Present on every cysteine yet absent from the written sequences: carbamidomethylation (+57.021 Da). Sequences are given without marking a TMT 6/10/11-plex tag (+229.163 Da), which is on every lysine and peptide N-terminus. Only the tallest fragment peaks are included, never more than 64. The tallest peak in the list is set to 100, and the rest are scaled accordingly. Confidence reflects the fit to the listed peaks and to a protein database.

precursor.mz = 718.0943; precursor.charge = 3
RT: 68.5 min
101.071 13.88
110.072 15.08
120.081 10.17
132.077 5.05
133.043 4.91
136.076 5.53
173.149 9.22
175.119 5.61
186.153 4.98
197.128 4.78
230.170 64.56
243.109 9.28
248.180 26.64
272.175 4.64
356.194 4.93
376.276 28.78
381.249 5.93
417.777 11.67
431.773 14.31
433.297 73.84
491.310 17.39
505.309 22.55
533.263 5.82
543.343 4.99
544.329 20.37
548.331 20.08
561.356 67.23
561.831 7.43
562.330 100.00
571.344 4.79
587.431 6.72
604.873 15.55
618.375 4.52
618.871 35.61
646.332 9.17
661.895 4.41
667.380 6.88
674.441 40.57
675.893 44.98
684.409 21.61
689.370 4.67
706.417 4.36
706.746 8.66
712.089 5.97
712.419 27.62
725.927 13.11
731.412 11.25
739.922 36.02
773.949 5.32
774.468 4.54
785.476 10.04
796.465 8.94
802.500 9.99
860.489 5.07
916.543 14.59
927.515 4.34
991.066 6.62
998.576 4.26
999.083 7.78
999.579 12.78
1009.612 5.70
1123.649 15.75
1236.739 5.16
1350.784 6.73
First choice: KSSTFNLNQLQGK (prob. 99%)
Modifications: only the fixed ones
Monoisotopic mass: 2151.2620 Da
Share of listed intensity explained: 72%
Backbone bonds with an ion: 11 of 12
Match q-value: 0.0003
Neutral mass: 2151.261 Da
Stretches of unproven order: none
Fragment annotation:
101.071 13.88 <Q immonium>
110.072 15.08 <?>
120.081 10.17 <F immonium>
132.077 5.05 <?>
133.043 4.91 <?>
136.076 5.53 <?>
173.149 9.22 <?>
175.119 5.61 <?>
186.153 4.98 <?>
197.128 4.78 <?>
230.170 64.56 <intact tag>
243.109 9.28 <int NQ>
248.180 26.64 <?>
272.175 4.64 <?>
356.194 4.93 <int LNQ>
376.276 28.78 <y1>
381.249 5.93 <b3(2+)>
417.777 11.67 <?>
431.773 14.31 <b4(2+)>
433.297 73.84 <y2>
491.310 17.39 <?>
505.309 22.55 <b5(2+)>
533.263 5.82 <?>
543.343 4.99 <y3-H2O>
544.329 20.37 <y3-NH3>
548.331 20.08 <?>
561.356 67.23 <y3>
561.831 7.43 <?>
562.330 100.00 <b6(2+)>
571.344 4.79 <?>
587.431 6.72 <b1>
604.873 15.55 <?>
618.375 4.52 <?>
618.871 35.61 <b7(2+)>
646.332 9.17 <?>
661.895 4.41 <?>
667.380 6.88 <b8-NH3(2+)>
674.441 40.57 <y4>
675.893 44.98 <b8(2+)>
684.409 21.61 <?>
689.370 4.67 <?>
706.417 4.36 <?>
706.746 8.66 <?>
712.089 5.97 <prec-H2O(3+)>
712.419 27.62 <prec-NH3(3+)>
725.927 13.11 <?>
731.412 11.25 <b9-NH3(2+)>
739.922 36.02 <b9(2+)>
773.949 5.32 <?>
774.468 4.54 <?>
785.476 10.04 <y5-NH3>
796.465 8.94 <b10(2+)>
802.500 9.99 <y5>
860.489 5.07 <b11(2+)>
916.543 14.59 <y6>
927.515 4.34 <?>
991.066 6.62 <?>
998.576 4.26 <?>
999.083 7.78 <?>
999.579 12.78 <?>
1009.612 5.70 <b5>
1123.649 15.75 <b6>
1236.739 5.16 <b7>
1350.784 6.73 <b8>

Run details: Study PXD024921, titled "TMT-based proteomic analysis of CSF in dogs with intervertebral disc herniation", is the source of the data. The material is from Canis lupus familiaris. The sample: material: cerebrospinal fluid; multiplexed groups: intervertebral disc herniation and healthy control, with pooled internal standard. Peptides were produced with trypsin as the protease. Instrument = Q Exactive Plus.